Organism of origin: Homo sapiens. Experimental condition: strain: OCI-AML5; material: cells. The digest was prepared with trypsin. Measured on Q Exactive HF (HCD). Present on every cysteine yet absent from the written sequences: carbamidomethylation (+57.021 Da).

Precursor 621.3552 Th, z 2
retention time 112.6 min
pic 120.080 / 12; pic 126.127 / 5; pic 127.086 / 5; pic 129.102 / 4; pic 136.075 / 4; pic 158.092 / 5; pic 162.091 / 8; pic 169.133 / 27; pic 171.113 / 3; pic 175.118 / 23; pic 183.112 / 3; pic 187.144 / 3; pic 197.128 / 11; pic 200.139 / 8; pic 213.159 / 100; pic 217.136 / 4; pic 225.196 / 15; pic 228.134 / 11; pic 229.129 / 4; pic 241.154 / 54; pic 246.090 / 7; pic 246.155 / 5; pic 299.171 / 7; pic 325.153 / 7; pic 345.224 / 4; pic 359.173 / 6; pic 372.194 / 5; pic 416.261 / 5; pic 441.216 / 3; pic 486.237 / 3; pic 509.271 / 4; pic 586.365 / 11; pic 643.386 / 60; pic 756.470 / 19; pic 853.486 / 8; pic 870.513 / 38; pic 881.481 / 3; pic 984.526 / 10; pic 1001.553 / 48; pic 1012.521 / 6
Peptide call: [Delta:H(2)C(2)]-TLMNLGGLAVAR, fair
Neutral mass: 1240.696 Da
Annotation: 158.092: y1-NH3, 171.113: int LG, 175.118: y1, 200.139: int NL-CO, 213.159: a2, 228.134: int NL, 229.129: y2-NH3, 241.154: b2, 246.090: int MN, 246.155: y2, 299.171: int GGLA, 345.224: y3, 359.173: int LMN, 372.194: b3, 416.261: y4, 486.237: b4, 586.365: y6, 643.386: y7, 756.470: y8, 853.486: y9-NH3, 870.513: y9, 984.526: y10-NH3, 1001.553: y10